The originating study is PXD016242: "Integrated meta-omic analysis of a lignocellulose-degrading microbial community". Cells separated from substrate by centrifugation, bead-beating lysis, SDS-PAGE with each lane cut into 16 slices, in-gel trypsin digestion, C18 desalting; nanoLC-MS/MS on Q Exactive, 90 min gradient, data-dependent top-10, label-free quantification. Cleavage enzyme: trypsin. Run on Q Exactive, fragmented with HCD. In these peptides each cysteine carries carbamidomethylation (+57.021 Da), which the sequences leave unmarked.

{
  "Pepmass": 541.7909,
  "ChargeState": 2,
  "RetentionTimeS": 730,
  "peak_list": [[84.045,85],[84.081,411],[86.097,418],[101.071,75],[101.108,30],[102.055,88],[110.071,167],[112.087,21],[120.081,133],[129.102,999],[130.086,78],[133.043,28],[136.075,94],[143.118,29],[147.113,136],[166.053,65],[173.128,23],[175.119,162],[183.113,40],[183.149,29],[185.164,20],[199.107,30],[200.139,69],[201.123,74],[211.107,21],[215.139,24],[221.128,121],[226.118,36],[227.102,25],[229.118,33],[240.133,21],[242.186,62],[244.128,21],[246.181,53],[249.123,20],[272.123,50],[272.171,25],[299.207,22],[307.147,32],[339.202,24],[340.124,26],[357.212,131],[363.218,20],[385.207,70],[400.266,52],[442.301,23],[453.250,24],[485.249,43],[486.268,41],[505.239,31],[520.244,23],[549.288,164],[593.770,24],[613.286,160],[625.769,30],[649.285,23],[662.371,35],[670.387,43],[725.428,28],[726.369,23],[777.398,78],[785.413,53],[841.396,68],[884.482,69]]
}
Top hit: IKDIPHM[Oxidation]GR (0.98)
Mods: oxidation on M7
Share of listed intensity explained: 40%
Bonds covered: 5 of 8
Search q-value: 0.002
Taxon: Methanothermobacter thermautotrophicus
Precursor neutral mass: 1081.567 Da
Fragment matches: 86.097 imm. L/I; 84.081 imm. K-NH3; 110.071 imm. H; 549.288 y5-CH4SO; 175.119 y1; 613.286 y5; 357.212 b3; 777.398 y7-CH4SO; 841.396 y7; 242.186 b2; 485.249 y8++; 662.371 y6-CH4SO; 307.147 y5++; 101.108 imm. K; 453.250 y8-CH4SO++; 339.202 b3-H2O; 726.369 y6; 112.087 imm. R-NH3